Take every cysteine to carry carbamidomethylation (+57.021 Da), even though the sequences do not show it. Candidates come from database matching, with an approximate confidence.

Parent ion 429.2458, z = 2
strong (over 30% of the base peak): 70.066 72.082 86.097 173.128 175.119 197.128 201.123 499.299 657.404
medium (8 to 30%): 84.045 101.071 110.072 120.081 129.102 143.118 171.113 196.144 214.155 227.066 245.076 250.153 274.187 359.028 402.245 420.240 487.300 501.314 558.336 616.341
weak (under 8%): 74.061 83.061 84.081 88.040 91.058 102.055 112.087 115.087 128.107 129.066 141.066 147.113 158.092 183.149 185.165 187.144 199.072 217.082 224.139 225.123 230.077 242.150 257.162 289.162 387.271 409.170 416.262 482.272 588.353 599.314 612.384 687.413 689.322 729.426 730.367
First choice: QLDNIVR
Match confidence: 99%
Also possible: none close
Error: +0.4 ppm; Matched intensity: 40%; Bonds covered: 6 of 6; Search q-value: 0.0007; Protein: Sigma-54 dependent transcriptional regulator (MXAN_5680, Q1D0K5); Location: 525-531; Protein's organism: Myxococcus xanthus; Order not shown by the fragments: none
Matched peaks: {"immonium V": 72.082, "immonium Q-NH3": 84.045, "immonium L/I": 86.097, "immonium D": 88.040, "a1": 101.071, "immonium R-NH3": 112.087, "y1-NH3": 158.092, "y1": 175.119, "a2": 214.155, "b2-H2O": 224.139, "b2-NH3": 225.123, "b2": 242.150, "y2-NH3": 257.162, "y2": 274.187, "y3": 387.271, "precursor-H2O^2": 420.240, "y4": 501.314, "y5-NH3": 599.314, "y5": 616.341, "y6": 729.426}
Probable second peptide in the scan: TVVAAGLAR (2+, m/z 429.26): b2 201.123, y4 416.262, y5 487.300, y6 558.336, y7 657.404

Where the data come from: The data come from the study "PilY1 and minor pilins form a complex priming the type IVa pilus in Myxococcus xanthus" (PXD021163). Biological source: Myxococcus xanthus DK 1622. Recorded for this sample: strain: DK1622 derivative. Enzyme: trypsin. The instrument in this experiment was Q Exactive.